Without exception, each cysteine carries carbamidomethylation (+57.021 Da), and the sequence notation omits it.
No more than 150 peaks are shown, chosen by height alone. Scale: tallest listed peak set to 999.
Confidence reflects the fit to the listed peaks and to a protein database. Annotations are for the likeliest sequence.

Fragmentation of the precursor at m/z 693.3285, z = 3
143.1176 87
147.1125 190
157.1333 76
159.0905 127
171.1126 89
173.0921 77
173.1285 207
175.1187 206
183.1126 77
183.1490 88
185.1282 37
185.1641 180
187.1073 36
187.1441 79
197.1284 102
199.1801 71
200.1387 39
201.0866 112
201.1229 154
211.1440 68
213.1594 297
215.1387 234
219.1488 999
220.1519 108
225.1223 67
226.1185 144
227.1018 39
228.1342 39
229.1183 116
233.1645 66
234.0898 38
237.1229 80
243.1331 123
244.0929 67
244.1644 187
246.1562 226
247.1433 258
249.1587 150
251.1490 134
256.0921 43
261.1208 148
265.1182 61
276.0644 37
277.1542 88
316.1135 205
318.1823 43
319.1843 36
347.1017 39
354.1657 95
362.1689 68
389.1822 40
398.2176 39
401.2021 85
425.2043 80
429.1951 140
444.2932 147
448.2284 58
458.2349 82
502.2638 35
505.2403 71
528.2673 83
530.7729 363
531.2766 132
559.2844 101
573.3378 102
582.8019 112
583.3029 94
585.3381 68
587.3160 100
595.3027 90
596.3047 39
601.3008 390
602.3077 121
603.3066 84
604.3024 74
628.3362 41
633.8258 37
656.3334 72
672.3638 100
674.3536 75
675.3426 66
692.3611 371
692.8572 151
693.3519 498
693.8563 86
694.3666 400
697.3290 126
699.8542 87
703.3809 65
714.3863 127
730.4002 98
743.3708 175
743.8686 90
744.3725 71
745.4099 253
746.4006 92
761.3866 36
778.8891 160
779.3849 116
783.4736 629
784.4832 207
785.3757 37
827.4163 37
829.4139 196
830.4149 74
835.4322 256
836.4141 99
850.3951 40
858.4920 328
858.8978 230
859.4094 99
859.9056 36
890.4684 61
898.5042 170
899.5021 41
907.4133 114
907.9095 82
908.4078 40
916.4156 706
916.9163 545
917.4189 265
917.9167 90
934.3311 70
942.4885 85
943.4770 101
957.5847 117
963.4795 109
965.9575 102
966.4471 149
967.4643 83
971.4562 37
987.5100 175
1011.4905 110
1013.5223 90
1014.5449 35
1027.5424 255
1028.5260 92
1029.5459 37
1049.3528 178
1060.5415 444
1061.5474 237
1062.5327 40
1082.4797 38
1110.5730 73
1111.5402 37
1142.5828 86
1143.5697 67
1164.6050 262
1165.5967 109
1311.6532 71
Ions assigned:
y1	175.1187
y4	444.2932
y5	573.3378
y7	783.4736
y8	898.5042
y9	1027.5424
y10	1164.6050
y10++	582.8019
y11	1311.6532
y11++	656.3334
y12++	699.8542
y13++	743.3708
y14++	778.8891
y15++	858.8978
y16++	916.4156
y17++	965.9575
b2	247.1433
b3	362.1689
y15-NH3++	850.3951
y16-H2O++	907.4133
a2	219.1488
internal DCA	347.1017
a2 isotope	220.1519
y10++ isotope	583.3029
y13++ isotope	743.8686
y13++ 2nd isotope	744.3725
y14++ isotope	779.3849
y7 isotope	784.4832
y8 isotope	899.5021
y16-H2O++ isotope	907.9095
y16-H2O++ 2nd isotope	908.4078
y16++ isotope	916.9163
y16++ 2nd isotope	917.4189
y16++ 3rd isotope	917.9167
Rank 1: FVDCASSFHEDPLEGLVR
Confidence: 0.99
Mods: only the fixed ones | Formula: C91H136N24O30S | Precursor error: +3.0 ppm | Intensity explained: 34% | Bonds covered: 14 of 17 | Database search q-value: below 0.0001

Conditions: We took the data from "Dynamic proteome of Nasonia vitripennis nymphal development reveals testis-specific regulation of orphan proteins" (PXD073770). The biological source of the sample is Nasonia vitripennis. Digestion of the proteins employed trypsin. The measurements were made on Q Exactive HF.